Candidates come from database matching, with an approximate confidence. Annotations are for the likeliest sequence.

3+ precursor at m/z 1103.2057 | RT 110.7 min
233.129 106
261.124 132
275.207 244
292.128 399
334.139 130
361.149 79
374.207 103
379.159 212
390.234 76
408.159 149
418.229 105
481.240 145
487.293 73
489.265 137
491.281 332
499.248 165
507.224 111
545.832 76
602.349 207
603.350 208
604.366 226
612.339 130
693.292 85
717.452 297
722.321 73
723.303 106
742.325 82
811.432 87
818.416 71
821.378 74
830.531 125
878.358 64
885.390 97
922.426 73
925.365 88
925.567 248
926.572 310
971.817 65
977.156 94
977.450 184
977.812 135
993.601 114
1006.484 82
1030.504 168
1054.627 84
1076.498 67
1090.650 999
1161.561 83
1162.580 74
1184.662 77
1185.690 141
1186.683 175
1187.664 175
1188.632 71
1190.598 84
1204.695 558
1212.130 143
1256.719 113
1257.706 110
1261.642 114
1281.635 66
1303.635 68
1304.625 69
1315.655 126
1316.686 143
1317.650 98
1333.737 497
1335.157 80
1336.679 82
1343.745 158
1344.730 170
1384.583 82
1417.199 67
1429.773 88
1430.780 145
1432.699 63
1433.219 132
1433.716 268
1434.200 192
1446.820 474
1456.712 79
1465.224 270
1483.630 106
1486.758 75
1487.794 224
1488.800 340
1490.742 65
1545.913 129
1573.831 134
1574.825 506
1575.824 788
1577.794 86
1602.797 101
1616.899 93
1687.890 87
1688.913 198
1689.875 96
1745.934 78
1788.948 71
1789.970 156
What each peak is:
| m/z | ion |
|---|---|
| 275.21 | y2 +KK |
| 390.23 | y3 +D |
| 491.28 | y4 +T |
| 604.37 | y5 +I |
| 717.45 | y6 +L |
| 830.53 | y7 +I |
| 993.60 | y8 +Y |
| 1090.65 | y9 +P |
| 545.83 | y9++ |
| 1204.70 | y10 +N |
| 1333.74 | y11 +E |
| 1446.82 | y12 +L |
| 1545.91 | y13 +V |
| 1616.90 | y14 +A |
| 1745.93 | y15 +E |
| 1212.13 | y21++ |
| 1261.64 | y22++ +V |
| 1335.16 | y23++ +M(+15.99) |
| 1465.22 | y25++ +PY |
| 292.13 | b3 +GYA |
| 379.16 | b4 +S |
| 885.39 | b8 |
| 1186.68 | y10-H2O |
| 1187.66 | y10-NH3 |
| 1316.69 | y11-NH3 |
| 1429.77 | y12-NH3 |
| 1456.71 | y25-NH3++ |
| 361.15 | b4-H2O |
| 821.38 | b8-CH4SO |
| 922.43 | b9-CH4SO |
| 374.21 | internal PYI |
| 408.16 | internal PYM(+15.99) |
| 487.29 | internal PYIL |
| 507.22 | internal PYM(+15.99)V |
| 723.30 | internal PYM(+15.99)VTD |
| 1430.78 | y12-NH3 isotope |
First choice: GYASPYM(+15.99)VTDSDKMEAVLENPYILITDKK
Assignment confidence: 98%
Modifications: oxidation on M7; Monoisotopic mass: 3306.6040 Da; Precursor error: -2.6 ppm; Bond coverage: 19 of 28; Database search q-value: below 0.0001; From protein: Chaperonin GroEL (groEL, A0ABM5LTA9); Residues: 196-224; Protein's organism: Bacillus atrophaeus; Precursor neutral mass: 3306.595 Da

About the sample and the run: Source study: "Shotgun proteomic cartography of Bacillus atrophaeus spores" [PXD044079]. The sample under study is from Bacillus atrophaeus ATCC 9372. Recorded for this sample: strain: ATCC 9372; material: spores; extract: SDS-PAGE single band, trypsin digest. enzyme=trypsin. Data were collected on Q Exactive HF.